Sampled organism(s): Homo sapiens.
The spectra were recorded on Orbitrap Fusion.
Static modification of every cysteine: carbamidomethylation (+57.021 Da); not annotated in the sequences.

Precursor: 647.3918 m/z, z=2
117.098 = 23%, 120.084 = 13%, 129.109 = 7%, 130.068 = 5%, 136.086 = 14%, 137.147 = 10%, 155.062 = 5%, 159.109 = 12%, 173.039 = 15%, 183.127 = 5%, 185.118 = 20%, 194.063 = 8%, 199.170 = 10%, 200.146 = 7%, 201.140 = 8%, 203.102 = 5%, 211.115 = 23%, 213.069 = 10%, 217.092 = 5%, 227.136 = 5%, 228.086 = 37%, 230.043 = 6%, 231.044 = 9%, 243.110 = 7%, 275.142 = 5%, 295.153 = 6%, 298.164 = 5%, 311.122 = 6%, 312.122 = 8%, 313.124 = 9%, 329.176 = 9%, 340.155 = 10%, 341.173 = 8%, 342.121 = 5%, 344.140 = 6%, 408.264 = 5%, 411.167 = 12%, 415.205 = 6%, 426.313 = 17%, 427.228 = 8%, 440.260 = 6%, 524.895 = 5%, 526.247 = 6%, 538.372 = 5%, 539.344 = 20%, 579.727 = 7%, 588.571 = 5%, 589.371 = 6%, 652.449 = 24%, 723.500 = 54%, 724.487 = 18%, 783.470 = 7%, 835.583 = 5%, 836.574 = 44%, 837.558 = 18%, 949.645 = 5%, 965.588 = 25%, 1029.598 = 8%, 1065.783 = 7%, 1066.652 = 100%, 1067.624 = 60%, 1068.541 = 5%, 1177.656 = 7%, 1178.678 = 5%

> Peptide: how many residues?
11 residues in total.

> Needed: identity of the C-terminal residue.
Arginine (R)

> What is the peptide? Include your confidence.
VQTEIALLLQR(+10)
Match probability: 99%

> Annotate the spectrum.
200.146 (a2+) | 211.115 (b2-NH3+) | 329.176 (b3+) | 408.264 (y3-H2O+) | 539.344 (y4+) | 652.449 (y5+) | 723.500 (y6+) | 836.574 (y7+) | 965.588 (y8+) | 1066.652 (y9+) | 1177.656 (y10-NH3+) | 1178.678 (y10-NH3+ isotope)

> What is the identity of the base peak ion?
The peak at m/z 1066.652 is the ion y9+, which here means the last 9 residues (TEIALLLQR), charge 1+.

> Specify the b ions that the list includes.
b3.

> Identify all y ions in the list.
y4, y5, y6, y7, y8 and y9.